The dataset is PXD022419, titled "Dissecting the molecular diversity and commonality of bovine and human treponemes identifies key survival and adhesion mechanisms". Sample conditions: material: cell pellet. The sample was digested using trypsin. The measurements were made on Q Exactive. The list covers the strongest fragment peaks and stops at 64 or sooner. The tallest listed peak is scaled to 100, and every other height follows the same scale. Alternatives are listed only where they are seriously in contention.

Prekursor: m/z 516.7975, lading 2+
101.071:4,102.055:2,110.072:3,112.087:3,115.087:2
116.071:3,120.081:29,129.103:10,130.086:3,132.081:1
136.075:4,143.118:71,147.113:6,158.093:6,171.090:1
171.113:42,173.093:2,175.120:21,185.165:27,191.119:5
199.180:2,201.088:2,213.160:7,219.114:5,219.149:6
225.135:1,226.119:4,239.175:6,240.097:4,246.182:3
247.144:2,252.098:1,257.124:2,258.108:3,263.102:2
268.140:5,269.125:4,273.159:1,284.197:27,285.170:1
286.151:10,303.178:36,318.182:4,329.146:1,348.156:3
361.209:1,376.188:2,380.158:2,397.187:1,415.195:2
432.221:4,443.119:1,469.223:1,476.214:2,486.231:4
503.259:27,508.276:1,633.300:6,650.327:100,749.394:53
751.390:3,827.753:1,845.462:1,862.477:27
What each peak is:
175.120: y1 +R
303.178: y2 +Q
432.221: y3 +E
503.259: y4 +A
650.327: y5 +F
749.394: y6 +V
862.477: y7 +L
171.113: b2 +GI
284.197: b3 +L
158.093: y1-NH3
285.170: y2-H2O
286.151: y2-NH3
415.195: y3-NH3
486.231: y4-NH3
633.300: y5-NH3
143.118: a2
173.093: int. AE-CO
185.165: int. LV-CO
191.119: int. FA-CO
201.088: int. AE
213.160: int. LV
219.114: int. FA
219.149: int. VF-CO
240.097: int. EQ-H2O
247.144: int. VF
258.108: int. EQ
318.182: int. VFA
329.146: int. AEQ
348.156: int. FAE
476.214: int. FAEQ
101.071: imm Q
102.055: imm E
112.087: imm R-NH3
120.081: imm F
Proposed peptides:
- GILVFAEQR 99%
Mods: none
Monoisotopic mass: 1031.5764 Da
Intensity explained: 87%
Bonds covered: 7 of 8
Protein: Electron transfer flavoprotein subunit alpha (etfA, A0A0B7GWC8)
Precursor neutral mass: 1031.580 Da